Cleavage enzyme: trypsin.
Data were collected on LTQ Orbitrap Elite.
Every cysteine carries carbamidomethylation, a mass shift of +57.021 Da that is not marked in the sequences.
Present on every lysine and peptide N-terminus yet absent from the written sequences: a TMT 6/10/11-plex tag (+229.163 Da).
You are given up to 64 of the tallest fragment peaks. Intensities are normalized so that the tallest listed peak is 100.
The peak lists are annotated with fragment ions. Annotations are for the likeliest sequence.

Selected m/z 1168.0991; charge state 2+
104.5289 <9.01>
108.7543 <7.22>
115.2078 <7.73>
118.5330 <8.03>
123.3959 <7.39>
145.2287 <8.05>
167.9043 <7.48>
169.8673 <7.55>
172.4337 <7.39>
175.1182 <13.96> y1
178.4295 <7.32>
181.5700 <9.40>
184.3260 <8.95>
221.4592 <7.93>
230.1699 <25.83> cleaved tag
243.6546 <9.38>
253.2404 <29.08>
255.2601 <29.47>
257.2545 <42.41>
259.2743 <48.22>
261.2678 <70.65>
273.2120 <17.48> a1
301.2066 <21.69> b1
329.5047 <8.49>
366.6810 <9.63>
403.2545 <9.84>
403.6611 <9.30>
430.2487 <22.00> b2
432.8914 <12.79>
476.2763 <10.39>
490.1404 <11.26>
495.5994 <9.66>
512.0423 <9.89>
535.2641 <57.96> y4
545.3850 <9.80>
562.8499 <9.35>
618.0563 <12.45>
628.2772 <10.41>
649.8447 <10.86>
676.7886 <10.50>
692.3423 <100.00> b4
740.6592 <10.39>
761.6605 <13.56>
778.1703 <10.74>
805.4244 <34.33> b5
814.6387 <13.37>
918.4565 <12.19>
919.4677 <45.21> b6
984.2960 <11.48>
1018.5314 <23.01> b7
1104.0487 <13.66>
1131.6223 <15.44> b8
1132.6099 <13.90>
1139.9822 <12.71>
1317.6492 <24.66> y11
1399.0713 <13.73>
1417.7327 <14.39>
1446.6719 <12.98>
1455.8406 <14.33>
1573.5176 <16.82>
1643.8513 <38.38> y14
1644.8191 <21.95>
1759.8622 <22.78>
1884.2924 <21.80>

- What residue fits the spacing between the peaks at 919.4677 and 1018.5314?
  The interval measures 99.0637 and matches valine (V), residue mass 99.0684.

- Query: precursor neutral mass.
  2334.184 Da, obtained as 2 × (m/z − 1.00728).

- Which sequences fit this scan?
  AEFDINVLNQQLADMTQR
Estimated confidence: 99%

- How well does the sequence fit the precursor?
  Error -0.2 ppm vs. calculated m/z 1168.0993.